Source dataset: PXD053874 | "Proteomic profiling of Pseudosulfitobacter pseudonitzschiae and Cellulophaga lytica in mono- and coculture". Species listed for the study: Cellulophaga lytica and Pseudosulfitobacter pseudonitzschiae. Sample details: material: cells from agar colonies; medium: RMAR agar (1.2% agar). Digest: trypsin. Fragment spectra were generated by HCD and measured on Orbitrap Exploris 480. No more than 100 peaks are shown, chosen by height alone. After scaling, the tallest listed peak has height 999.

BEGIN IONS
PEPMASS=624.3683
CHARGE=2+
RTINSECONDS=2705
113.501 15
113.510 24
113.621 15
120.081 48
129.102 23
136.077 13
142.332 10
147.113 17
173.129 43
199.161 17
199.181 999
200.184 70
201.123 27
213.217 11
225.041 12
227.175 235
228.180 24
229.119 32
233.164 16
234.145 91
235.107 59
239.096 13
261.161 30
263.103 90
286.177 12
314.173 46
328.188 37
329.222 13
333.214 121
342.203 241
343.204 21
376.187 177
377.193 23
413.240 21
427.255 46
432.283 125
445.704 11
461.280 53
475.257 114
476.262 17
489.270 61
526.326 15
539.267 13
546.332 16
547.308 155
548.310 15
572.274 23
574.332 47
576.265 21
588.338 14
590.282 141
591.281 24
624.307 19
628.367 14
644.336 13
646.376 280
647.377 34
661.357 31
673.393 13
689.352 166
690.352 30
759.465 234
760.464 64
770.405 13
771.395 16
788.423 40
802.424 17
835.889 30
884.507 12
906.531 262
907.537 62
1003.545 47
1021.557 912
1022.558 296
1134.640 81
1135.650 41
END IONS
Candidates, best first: {"LIDFLVDVVSK": "confident, 99%"}
Mods: none
Theoretical neutral mass: 1246.7173 Da
Explained intensity: 85%
Precursor neutral mass: 1246.722 Da
Fragment assignments: y1 147.113; y2 234.145; y3 333.214; y4 432.283; y5 547.308; y6 646.376; y7 759.465; y8 906.531; y9 1021.557; y10 1134.640; b2 227.175; b3 342.203; b4 489.270; y1-H2O 129.102; y6-H2O 628.367; y9-H2O 1003.545; a2 199.181; ID-CO internal 201.123; ID internal 229.119; FL-CO internal 233.164; DF-CO internal 235.107; FL internal 261.161; DF internal 263.103; VVS internal 286.177; VDV internal 314.173; LVD internal 328.188; IDF internal 376.187; VDVV internal 413.240; LVDV internal 427.255; DFLV internal 475.257; imm F 120.081; a2 M+1 200.184; b2 M+1 228.180; b3 M+1 343.204; IDF internal M+1 377.193; DFLV internal M+1 476.262; y5 M+1 548.310; y6 M+1 647.377; y7 M+1 760.464; y8 M+1 907.537; y9 M+1 1022.558; y10 M+1 1135.650